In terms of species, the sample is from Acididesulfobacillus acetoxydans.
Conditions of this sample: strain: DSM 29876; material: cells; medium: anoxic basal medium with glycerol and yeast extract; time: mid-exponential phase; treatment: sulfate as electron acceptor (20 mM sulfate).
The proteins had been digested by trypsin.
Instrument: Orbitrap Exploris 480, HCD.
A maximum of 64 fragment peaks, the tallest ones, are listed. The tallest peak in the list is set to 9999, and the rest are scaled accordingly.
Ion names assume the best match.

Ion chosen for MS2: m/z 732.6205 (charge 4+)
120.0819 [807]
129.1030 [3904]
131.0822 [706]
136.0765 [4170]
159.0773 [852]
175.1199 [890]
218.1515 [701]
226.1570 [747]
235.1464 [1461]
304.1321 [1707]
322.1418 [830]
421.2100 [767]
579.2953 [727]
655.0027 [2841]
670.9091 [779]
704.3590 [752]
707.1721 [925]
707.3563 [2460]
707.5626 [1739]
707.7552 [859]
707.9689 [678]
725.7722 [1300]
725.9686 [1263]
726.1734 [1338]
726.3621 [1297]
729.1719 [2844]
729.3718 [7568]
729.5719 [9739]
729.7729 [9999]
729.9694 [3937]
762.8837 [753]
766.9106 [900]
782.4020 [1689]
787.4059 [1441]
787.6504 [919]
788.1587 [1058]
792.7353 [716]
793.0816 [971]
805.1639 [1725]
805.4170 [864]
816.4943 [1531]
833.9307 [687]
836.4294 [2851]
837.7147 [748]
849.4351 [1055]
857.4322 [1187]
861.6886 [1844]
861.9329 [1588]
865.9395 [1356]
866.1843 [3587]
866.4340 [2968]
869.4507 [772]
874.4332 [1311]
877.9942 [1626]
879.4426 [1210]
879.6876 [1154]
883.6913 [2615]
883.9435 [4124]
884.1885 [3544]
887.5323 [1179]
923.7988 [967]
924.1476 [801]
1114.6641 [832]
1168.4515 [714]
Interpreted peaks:
- 175.1199: y1 +R
- 816.4943: y7
- 887.5323: y8 +A
- 1114.6641: y10 +NI
- 792.7353: y20 3+
- 836.4294: y21 3+ +M
- 869.4507: y22 3+ +V
- 923.7988: y23 3+ +Y
- 159.0773: b2 +GT
- 322.1418: b3 +Y
- 421.2100: b4 +V
- 304.1321: b3-H2O
- 131.0822: a2
- 120.0819: immonium F
- 136.0765: immonium Y
Peptide matches:
* GTYVMMFDHYEDVPKNIAEGIITKR (prob. 90%)
Formula: C131H203N33O39S2; Theoretical neutral mass: 2926.4357 Da; Mass error: +5.9 ppm; Share of listed intensity explained: 16%; Backbone bonds with an ion: 8 of 24; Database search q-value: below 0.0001; Precursor neutral mass: 2926.453 Da; Residues whose order the peaks leave open: G1-T2, M6-K15, N16-I17, E19-K24